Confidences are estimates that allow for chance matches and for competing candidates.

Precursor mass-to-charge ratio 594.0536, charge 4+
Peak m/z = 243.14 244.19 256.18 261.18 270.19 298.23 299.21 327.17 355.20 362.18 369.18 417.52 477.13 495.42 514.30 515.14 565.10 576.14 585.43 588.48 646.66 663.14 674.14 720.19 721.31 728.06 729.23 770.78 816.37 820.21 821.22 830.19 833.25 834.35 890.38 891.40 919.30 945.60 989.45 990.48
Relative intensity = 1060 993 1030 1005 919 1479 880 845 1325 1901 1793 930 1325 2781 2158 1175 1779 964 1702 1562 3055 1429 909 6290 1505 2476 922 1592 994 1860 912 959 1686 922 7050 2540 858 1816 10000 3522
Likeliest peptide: KQVDFSDVYYTANHMIVSKK (prob. 0.90)
Modified residues: none; Formula: C107H165N27O32S; Calculated monoisotopic mass: 2372.1835 Da; Bonds covered: 6 of 19; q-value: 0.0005; Precursor neutral mass: 2372.185 Da; Residues the ladder does not order: K1-D7, A12-V17, S18-K20
Peak assignments: 362.18 -> y3 +SKK; 514.30 -> y9^2+; 565.10 -> y10^2+ +T; 646.66 -> y11^2+ +Y; 728.06 -> y12^2+ +Y; 820.21 -> b7; 919.30 -> b8 +V; 674.14 -> b11^2+ +YYT; 821.22 -> b7 isotope

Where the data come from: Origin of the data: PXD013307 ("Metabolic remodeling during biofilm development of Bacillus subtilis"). The material is from Bacillus subtilis subsp. subtilis NCIB 3610 = ATCC 6051 = DSM 10. Recorded for this sample: strain: NCIB 3610; material: pellicle biofilm cells; time: 32 h. The digest was prepared with trypsin. Fragmentation mode: HCD. Fragment m/z values are accurate only to about 0.5.